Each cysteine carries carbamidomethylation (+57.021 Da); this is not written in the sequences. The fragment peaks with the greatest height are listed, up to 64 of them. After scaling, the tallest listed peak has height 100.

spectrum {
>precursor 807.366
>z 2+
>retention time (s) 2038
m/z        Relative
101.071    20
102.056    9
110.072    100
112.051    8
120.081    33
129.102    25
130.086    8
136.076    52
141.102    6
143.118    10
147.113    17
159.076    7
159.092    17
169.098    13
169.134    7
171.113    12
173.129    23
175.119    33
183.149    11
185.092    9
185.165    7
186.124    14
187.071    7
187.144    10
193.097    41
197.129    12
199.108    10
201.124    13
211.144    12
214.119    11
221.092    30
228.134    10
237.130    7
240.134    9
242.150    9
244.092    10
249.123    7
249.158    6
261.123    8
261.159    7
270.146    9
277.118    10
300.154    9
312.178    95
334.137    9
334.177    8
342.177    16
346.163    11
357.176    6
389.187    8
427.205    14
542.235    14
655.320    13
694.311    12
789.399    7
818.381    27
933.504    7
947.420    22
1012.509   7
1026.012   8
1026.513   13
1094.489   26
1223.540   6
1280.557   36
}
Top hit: GYIGEFEYIDDHR - firm
Modifications: none; Elemental formula: C73H100N18O24; Bond coverage: 11 of 12; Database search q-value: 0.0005; Measured neutral mass: 1612.717 Da; Residues the ladder does not order: G1-Y2
Annotation:
- 102.06: Imm-E
- 110.07: Imm-H
- 120.08: Imm-F
- 136.08: Imm-Y
- 143.12: internal IG-CO
- 159.08: internal GE-CO
- 171.11: internal IG
- 175.12: y1
- 187.07: internal GE
- 193.10: a2
- 221.09: b2
- 249.12: internal EF-CO
- 277.12: internal EF
- 300.15: internal IGE
- 312.18: y2
- 334.18: b3
- 427.21: y3
- 542.24: y4
- 655.32: y5
- 818.38: y6
- 947.42: y7
- 1094.49: y8
- 1223.54: y9
- 1280.56: y10

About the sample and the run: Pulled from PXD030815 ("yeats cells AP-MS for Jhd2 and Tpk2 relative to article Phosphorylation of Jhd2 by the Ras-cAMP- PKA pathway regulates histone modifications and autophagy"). This sample is of Saccharomyces cerevisiae origin. Yeast grown in YPD to OD600 1.0; bead-beater lysis; anti-FLAG or IgG bead pull-down of tagged bait; on-bead reduction, alkylation, trypsin digestion; C18 desalting; nanoLC (PepMap C18, 70 min gradient) on Q Exactive HF, DDA; Proteome Discoverer search with phosphosites. The sample was digested using trypsin. Fragmentation by HCD; spectra measured on Q Exactive HF.